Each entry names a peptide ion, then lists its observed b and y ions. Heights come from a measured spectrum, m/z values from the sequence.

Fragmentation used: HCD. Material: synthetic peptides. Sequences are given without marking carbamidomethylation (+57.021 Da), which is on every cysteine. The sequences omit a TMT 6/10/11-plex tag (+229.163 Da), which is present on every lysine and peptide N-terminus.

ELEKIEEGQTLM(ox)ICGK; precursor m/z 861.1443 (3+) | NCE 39
297.168:6 <y3^2>
359.213:38 <b1>
376.276:25 <y1>
433.297:59 <y2>
472.297:16 <b2>
479.802:25 <b4^2>
536.344:20 <b5^2>
593.328:100 <y3>
600.866:50 <b6^2>
601.339:30 <b3>
665.387:44 <b7^2>
693.898:31 <b8^2>
706.412:45 <y4>
757.927:73 <b9^2>
808.451:53 <b10^2>
853.447:7 <y5>
864.993:20 <b11^2>
938.511:3 <b12^2>
958.597:8 <b4>
1071.681:4 <b5>
1200.724:6 <b6>
1329.767:6 <b7>

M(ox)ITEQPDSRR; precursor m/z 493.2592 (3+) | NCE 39
175.119:30 <y1>
209.630:100 <y3^2>
267.143:2 <y4^2>
315.670:25 <y5^2>
377.206:9 <b1>
379.699:29 <y6^2>
418.252:12 <y3>
444.220:18 <y7^2>
490.290:7 <b2>
494.744:5 <y8^2>
533.279:5 <y4>
551.286:9 <y9^2>
591.337:7 <b3>
630.332:36 <y5>
720.380:9 <b4>
848.439:2 <b5>
1060.518:4 <b7>

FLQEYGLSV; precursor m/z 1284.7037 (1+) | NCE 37
205.118:2 <y2>
377.239:100 <b1>
490.323:59 <b2>
618.381:58 <b3>
747.424:53 <b4>
910.487:14 <b5>
967.509:21 <b6>
1080.593:3 <b7>
1167.625:2 <b8>

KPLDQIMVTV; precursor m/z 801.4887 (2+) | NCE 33
219.134:8 <y2>
318.202:1 <y3>
520.829:35 <b5^2>
577.371:68 <b6^2>
587.428:11 <b1>
642.891:100 <b7^2>
692.425:50 <b8^2>
742.949:14 <b9^2>
912.592:5 <b4>
1040.651:4 <b5>
1153.734:5 <b6>
1284.775:4 <b7>
1383.843:2 <b8>